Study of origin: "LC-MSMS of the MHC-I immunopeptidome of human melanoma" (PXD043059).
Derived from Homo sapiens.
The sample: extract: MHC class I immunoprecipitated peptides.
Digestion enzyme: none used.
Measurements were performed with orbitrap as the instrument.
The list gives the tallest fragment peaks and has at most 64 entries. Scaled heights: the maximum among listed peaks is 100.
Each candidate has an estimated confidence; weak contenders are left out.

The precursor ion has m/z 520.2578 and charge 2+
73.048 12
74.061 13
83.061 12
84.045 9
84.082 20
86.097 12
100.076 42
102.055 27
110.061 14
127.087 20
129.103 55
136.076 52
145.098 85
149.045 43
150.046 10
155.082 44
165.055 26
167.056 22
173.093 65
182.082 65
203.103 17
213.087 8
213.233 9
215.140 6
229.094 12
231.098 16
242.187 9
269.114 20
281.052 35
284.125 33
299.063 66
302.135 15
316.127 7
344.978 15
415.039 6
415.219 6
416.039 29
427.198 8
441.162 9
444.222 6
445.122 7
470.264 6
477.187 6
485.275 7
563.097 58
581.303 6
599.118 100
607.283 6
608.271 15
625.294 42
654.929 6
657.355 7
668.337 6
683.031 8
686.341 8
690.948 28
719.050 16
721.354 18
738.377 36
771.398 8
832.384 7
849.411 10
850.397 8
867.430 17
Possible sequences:
1. ATELKNNSY | 99%
Mods: none
Calculated mass: 1038.4982 Da
Mass error: +2.7 ppm
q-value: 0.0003
Measured neutral mass: 1038.501 Da
Order not fixed by the main ion series: A1-T2, K5-N6
Explained peaks: 182.082 y1 +Y, 269.114 y2 +S, 625.294 y5 +KNN, 738.377 y6 +L, 867.430 y7 +E, 173.093 b2 +AT, 302.135 b3 +E, 415.219 b4 +L, 657.355 b6 +KN, 771.398 b7 +N, 607.283 y5-H2O, 608.271 y5-NH3, 721.354 y6-NH3, 849.411 y7-H2O, 850.397 y7-NH3, 155.082 b2-H2O, 284.125 b3-H2O, 145.098 a2, 316.127 int(NNS), 444.222 int(KNNS), 485.275 int(ELKN), 74.061 imm(T), 84.045 imm(E-H2O), 84.082 imm(K-NH3), 86.097 imm(L/I), 102.055 imm(E), 136.076 imm(Y)